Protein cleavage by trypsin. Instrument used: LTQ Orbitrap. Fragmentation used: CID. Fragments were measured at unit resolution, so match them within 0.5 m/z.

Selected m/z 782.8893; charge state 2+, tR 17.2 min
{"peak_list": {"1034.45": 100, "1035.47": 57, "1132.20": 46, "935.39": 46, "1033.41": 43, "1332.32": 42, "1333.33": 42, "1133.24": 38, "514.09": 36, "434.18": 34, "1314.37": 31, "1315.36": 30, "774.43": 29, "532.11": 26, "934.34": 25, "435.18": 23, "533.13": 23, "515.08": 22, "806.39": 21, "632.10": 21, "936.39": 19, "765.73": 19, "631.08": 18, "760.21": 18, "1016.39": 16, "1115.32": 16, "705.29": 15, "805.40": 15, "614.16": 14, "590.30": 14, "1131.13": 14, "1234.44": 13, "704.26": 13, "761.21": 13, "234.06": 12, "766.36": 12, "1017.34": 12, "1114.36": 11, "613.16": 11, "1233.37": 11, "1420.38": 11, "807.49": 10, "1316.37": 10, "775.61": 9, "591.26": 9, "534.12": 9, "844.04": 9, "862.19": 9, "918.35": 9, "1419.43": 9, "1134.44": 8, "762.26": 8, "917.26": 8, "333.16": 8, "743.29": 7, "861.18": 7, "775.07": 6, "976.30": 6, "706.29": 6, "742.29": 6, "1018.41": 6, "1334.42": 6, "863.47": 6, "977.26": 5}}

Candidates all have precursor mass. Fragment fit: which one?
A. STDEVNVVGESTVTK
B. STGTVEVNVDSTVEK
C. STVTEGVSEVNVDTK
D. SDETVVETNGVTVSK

SDETVVETNGVTVSK, option D. Matched b and y ions per candidate: 5 for A, 0 for B, 1 for C and 16 for D.

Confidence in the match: secure, 99%
Ions assigned: {"y10": 1033.41, "b5-H2O": 514.09, "y4": 434.18, "b5": 532.11, "y9": 934.34, "b6": 631.08, "b7": 760.21, "y10-NH3": 1016.39, "y8": 805.40, "b6-NH3": 614.16, "y6": 590.30, "y7": 704.26, "y2": 234.06, "y10-NH3 M+1": 1017.34, "b11-NH3": 1114.36, "b6-H2O": 613.16, "y9-NH3": 917.26, "y3": 333.16, "b8": 861.18, "b7-H2O": 742.29}